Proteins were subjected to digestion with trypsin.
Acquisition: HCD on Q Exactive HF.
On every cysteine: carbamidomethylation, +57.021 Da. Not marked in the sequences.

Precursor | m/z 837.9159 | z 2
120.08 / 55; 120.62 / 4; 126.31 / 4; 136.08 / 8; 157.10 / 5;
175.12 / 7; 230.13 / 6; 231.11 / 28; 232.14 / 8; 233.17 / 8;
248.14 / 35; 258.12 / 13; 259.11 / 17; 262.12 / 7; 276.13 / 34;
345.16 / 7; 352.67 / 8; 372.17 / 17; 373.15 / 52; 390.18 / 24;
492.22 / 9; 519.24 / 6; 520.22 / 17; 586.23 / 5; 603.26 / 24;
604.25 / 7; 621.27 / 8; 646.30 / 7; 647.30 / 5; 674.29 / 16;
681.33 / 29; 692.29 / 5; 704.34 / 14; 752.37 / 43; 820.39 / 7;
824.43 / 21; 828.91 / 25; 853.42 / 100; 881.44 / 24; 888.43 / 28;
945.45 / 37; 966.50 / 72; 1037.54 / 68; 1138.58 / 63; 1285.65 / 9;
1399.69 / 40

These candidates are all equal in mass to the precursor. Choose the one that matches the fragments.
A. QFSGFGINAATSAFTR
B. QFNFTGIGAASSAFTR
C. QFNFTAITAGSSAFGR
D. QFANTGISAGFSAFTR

The answer is C.

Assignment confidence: 99%
Peak annotations:
F immonium	120.08
y1	175.12
y2	232.14
a2	248.14
b2-H2O	258.12
b2-NH3	259.11
int(FN)	262.12
b2	276.13
b3-H2O	372.17
b3-NH3	373.15
b3	390.18
b4-H2O	519.24
b4-NH3	520.22
b5-NH3	621.27
y7	681.33
y8	752.37
prec-H2O^2+	828.91
y9	853.42
y10	966.50
y11	1037.54
y12	1138.58
y13	1285.65
y14	1399.69